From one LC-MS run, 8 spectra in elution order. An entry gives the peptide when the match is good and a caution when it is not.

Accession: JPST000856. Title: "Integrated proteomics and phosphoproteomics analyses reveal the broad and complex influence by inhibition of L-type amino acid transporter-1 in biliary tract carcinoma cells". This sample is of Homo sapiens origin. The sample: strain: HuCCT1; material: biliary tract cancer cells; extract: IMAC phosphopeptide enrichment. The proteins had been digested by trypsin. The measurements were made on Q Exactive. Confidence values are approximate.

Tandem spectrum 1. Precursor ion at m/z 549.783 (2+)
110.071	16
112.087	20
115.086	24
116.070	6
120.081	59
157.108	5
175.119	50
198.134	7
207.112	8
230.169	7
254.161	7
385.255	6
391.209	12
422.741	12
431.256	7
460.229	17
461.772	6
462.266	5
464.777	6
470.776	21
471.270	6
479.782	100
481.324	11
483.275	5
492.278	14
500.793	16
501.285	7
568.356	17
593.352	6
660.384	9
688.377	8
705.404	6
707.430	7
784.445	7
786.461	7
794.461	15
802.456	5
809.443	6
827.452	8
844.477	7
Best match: not identified
Observed mass: 1097.551 Da

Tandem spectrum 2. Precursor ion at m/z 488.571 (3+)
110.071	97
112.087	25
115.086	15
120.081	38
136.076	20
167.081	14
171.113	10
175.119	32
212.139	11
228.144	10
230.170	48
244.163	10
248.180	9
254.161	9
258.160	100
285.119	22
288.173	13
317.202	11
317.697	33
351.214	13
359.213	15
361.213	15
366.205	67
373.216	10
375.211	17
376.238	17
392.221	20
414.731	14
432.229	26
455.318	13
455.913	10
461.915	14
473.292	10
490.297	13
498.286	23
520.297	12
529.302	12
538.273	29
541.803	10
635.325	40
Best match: no confident match
Observed mass: 1462.691 Da

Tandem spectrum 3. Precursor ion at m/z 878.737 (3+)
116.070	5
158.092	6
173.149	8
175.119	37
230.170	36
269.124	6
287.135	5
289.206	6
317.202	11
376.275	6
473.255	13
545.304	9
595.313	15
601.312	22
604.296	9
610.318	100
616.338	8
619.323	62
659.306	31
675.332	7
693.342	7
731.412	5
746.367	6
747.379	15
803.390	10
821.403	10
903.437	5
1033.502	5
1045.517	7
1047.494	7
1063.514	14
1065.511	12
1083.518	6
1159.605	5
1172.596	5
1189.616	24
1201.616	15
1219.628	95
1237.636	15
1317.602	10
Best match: not identified
Observed mass: 2633.189 Da

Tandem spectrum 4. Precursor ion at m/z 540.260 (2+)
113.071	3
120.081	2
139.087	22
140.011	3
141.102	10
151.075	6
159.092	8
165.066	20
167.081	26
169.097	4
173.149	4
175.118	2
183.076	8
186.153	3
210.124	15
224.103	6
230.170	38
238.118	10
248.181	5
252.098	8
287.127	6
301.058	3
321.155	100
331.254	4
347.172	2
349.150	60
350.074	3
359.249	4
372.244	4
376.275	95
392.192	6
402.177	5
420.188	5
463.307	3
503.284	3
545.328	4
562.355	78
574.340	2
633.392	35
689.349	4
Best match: no peptide assigned
Observed mass: 1078.505 Da

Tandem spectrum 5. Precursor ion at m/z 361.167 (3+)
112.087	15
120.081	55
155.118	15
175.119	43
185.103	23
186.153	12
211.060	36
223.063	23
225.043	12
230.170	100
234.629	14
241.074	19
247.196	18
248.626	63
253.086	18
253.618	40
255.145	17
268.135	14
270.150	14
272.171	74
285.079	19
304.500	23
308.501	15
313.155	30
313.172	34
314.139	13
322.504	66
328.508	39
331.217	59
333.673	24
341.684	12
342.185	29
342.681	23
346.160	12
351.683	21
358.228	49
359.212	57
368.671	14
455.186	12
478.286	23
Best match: not identified
Observed mass: 1080.479 Da

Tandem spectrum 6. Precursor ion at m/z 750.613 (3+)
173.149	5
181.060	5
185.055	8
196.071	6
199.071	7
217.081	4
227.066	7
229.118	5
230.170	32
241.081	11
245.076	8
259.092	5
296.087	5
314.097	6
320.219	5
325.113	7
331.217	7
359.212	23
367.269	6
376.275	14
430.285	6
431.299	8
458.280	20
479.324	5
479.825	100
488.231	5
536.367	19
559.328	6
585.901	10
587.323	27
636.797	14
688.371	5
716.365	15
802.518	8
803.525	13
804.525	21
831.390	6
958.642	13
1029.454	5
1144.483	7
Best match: no confident match
Observed mass: 2248.817 Da

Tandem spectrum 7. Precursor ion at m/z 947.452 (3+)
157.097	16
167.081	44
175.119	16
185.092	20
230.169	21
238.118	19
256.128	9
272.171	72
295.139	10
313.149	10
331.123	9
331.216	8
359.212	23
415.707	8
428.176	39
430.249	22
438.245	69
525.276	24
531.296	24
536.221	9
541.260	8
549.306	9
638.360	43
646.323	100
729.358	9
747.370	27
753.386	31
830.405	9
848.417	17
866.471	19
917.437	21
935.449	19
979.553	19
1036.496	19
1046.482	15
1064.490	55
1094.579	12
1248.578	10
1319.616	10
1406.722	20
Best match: [TMT6plex]-EEDRS[Phospho]C[Carbamidomethyl]TLANNFARSFTLMLR
Estimated probability: 0.20
Alternatives: [TMT6plex]-EEDRSC[Carbamidomethyl]TLANNFARS[Phospho]FTLMLR (0.15); [TMT6plex]-EEDRSC[Carbamidomethyl]T[Phospho]LANNFARSFTLMLR (0.10); [TMT6plex]-EEDRSC[Carbamidomethyl]TLANNFARSFT[Phospho]LMLR (0.10)
Observed mass: 2839.334 Da
Assigned peaks, taking the likeliest candidate: 175.119 is y(1), 230.169 is cleaved tag, 331.216 is a(1), 359.212 is b(1)

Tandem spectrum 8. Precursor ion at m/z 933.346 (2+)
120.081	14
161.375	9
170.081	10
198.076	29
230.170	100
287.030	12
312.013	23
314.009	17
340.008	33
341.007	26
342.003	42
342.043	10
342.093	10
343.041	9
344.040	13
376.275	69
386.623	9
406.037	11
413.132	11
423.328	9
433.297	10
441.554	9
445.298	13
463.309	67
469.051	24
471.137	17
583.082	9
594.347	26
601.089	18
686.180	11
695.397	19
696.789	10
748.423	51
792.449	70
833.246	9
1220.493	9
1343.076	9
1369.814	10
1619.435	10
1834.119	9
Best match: unknown
Observed mass: 1864.677 Da